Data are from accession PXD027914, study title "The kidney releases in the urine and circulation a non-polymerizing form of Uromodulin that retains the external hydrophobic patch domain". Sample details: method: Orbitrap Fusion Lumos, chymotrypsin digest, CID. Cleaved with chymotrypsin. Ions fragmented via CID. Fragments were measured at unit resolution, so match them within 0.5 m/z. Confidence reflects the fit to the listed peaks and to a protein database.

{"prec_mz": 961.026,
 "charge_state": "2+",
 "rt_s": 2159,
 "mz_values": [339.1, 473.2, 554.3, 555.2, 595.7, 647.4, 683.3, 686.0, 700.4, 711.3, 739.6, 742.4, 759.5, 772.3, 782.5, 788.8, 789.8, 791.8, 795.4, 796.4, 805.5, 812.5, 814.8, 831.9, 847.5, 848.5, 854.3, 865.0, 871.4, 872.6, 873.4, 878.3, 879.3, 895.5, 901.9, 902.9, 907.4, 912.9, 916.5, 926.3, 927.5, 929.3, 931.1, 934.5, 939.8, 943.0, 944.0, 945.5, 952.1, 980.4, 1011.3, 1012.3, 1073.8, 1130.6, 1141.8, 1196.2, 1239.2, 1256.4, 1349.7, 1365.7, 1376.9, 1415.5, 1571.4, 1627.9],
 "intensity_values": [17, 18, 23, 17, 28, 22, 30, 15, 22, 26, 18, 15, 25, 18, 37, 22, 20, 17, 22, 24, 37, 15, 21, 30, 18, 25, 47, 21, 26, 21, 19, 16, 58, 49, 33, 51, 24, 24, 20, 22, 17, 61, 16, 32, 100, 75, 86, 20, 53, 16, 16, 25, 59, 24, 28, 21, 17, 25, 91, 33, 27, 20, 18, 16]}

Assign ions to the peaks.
[(554.3, "b5-H2O"), (739.6, "y12 2+"), (782.5, "b7"), (847.5, "y14 2+"), (848.5, "y7"), (945.5, "b8"), (952.1, "precursor-H2O 2+"), (1073.8, "b9"), (1349.7, "y11"), (1627.9, "b14")]

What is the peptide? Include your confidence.
VQTDKPIYKPEQTVKF
How sure: 99%
Lower-ranked matches: none in contention

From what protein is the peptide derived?
Alpha-2-macroglobulin (A2M, Q7SIH1, Bos taurus), residues 131 to 146.

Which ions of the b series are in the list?
b7, b8, b9 and b14.

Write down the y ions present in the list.
y7, y11, y12 and y14.

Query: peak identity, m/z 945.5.
The peak at m/z 945.5 is the ion b8, which here means the first 8 residues (VQTDKPIY), charge 1+.